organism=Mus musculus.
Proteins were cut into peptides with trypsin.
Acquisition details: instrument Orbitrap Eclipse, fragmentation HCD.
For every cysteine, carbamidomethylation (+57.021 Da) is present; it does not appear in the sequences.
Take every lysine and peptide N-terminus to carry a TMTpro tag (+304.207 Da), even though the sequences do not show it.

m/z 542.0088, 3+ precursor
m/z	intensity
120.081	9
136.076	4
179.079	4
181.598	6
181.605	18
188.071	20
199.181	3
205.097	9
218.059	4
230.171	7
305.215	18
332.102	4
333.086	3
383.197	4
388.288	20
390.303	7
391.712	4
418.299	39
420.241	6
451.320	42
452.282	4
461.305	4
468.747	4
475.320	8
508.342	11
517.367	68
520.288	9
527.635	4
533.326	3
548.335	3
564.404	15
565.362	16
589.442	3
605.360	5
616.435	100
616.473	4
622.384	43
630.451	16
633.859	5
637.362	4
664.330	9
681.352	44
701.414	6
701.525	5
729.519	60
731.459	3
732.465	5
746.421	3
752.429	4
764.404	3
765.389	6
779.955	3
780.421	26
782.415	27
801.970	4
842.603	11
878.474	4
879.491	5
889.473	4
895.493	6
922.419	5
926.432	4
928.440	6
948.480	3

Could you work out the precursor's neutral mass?
Applying (m/z − 1.00728) × 3 yields 1623.005 Da.

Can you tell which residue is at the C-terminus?
K = lysine.

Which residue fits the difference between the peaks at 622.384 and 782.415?
The gap amounts to 160.031; the matching residue is cysteine (C) with carbamidomethylation at residue mass 160.031.

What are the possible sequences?
IVVILCGNK, near certain, 99%

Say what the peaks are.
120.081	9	unknown
136.076	4	unknown
179.079	4	unknown
181.598	6	unknown
181.605	18	unknown
188.071	20	unknown
199.181	3	unknown
205.097	9	unknown
218.059	4	int. CG
230.171	7	unknown
305.215	18	tag ion
332.102	4	int. CGN
333.086	3	unknown
383.197	4	y4-NH3^2
388.288	20	unknown
390.303	7	a1
391.712	4	y4^2
418.299	39	b1
420.241	6	unknown
451.320	42	y1
452.282	4	unknown
461.305	4	unknown
468.747	4	unknown
475.320	8	unknown
508.342	11	unknown
517.367	68	b2
520.288	9	unknown
527.635	4	unknown
533.326	3	unknown
548.335	3	y2-NH3
564.404	15	unknown
565.362	16	y2
589.442	3	unknown
605.360	5	y3-NH3
616.435	100	b3
616.473	4	unknown
622.384	43	y3
630.451	16	unknown
633.859	5	unknown
637.362	4	unknown
664.330	9	unknown
681.352	44	unknown
701.414	6	unknown
701.525	5	a4
729.519	60	b4
731.459	3	unknown
732.465	5	unknown
746.421	3	unknown
752.429	4	unknown
764.404	3	y4-H2O
765.389	6	y4-NH3
779.955	3	unknown
780.421	26	unknown
782.415	27	y4
801.970	4	unknown
842.603	11	b5
878.474	4	y5-NH3
879.491	5	unknown
889.473	4	unknown
895.493	6	y5
922.419	5	unknown
926.432	4	unknown
928.440	6	unknown
948.480	3	unknown